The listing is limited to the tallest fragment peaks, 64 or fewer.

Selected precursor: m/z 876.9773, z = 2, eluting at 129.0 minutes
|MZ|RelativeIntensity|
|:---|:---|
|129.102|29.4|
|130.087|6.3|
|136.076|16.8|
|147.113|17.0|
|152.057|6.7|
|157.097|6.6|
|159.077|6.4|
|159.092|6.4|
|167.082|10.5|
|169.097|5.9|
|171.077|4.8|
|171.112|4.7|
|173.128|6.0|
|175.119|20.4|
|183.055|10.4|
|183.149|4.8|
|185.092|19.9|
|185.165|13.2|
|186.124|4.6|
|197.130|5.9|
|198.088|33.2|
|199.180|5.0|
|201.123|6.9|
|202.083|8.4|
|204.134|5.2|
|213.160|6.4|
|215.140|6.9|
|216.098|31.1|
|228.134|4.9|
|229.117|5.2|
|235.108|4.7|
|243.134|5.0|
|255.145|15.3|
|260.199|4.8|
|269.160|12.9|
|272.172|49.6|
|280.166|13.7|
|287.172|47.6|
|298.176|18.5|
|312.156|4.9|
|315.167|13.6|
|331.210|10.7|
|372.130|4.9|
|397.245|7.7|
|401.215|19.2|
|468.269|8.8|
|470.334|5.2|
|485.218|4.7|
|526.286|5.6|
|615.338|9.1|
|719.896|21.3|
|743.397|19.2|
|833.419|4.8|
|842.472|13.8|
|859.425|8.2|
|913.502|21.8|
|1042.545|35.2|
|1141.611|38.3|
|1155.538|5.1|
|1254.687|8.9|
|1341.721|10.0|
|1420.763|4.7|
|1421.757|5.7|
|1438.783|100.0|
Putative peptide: ASGVPSIVEAVQFHGVR
ID confidence: 0.99
Formula: C78H125N23O23
Calculated monoisotopic mass: 1751.9319 Da
Precursor mass error: +4.7 ppm
Bond coverage: 14 of 16
From protein: SAM50-like protein gop-3 (gop-3, P46576)
Position in protein: 16-32
Species: Caenorhabditis elegans
Measured neutral mass: 1751.940 Da
Order not fixed by the main ion series: A1-S2, G15-V16
Fragment matches: y1 (175.12), y3 (331.21), y4 (468.27), y5 (615.34), y6 (743.40), y7 (842.47), y8 (913.50), y9 (1042.55), y10 (1141.61), y11 (1254.69), y12 (1341.72), y13 (1438.78), y13(2+) (719.90), b2 (159.08), b3 (216.10), b4 (315.17), y13-18 (1420.76), y13-17 (1421.76), b3-18 (198.09), a4 (287.17), int(GV-28) (129.10), int(GV) (157.10), int(PS-18) (167.08), int(AV) (171.11), int(SI-28) (173.13), int(PS) (185.09), int(IV-28) (185.17), int(VP) (197.13), int(SI) (201.12), int(IV) (213.16), int(VQ) (228.13), int(VE) (229.12), int(PSI-18) (280.17), int(PSI) (298.18), int(VPSI) (397.25), int(PSIVE) (526.29)

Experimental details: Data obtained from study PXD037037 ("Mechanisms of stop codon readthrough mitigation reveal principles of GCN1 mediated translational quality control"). Species in the dataset: Caenorhabditis elegans and Homo sapiens. Protease: trypsin. Recorded with HCD fragmentation (instrument: Q Exactive HF).